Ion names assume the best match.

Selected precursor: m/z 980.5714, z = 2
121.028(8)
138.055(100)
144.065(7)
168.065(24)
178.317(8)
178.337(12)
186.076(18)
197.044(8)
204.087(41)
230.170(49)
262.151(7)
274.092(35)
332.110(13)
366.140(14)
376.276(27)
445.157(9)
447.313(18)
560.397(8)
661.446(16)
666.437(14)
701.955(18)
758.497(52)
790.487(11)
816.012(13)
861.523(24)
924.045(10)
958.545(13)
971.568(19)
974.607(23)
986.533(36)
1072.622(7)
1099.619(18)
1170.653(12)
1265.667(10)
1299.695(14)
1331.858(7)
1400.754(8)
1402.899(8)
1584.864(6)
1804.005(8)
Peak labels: {"y1": 376.276, "y2": 447.313, "y3": 560.397, "y4": 661.446, "y5": 790.487, "y6": 861.523, "y7": 974.607, "y8": 1331.858, "y8++": 666.437, "y9": 1402.899, "y9++": 701.955, "y10++": 758.497, "y11++": 816.012, "y13++": 924.045, "b4": 445.157, "b7": 986.533, "b8": 1099.619, "b9": 1170.653, "b10": 1299.695, "b11": 1400.754, "b13": 1584.864, "a7": 958.545, "parent-H2O++": 971.568, "internal-SED": 332.110, "tag ion": 230.170}
Peptide call: (+42.01)-ASEDIAK(+229.16)LAETLAK(+229.16), near certain, 99%
Modifications: acetylation on the N-terminus, a TMT 6/10/11-plex tag on K7 and a TMT 6/10/11-plex tag on K14; Chemical formula: C81[13C]8H152N18[15N]2O28; Monoisotopic mass: 1959.1294 Da; Mass error: -0.6 ppm; Cleavages seen: 12 of 13; Protein: Ran GTPase-activating protein 1 (RANGAP1, P46060); Protein positions: 2-15; Taxon: Homo sapiens

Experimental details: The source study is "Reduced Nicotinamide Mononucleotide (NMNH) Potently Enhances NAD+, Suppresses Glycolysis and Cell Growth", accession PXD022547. Taxon: Homo sapiens. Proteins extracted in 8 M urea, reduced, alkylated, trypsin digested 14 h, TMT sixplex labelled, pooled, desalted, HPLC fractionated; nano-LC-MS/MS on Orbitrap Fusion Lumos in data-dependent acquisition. Sample details: material: cultured cells. Digestion: trypsin. Peptides were fragmented with HCD and the spectra were recorded on Orbitrap Fusion Lumos.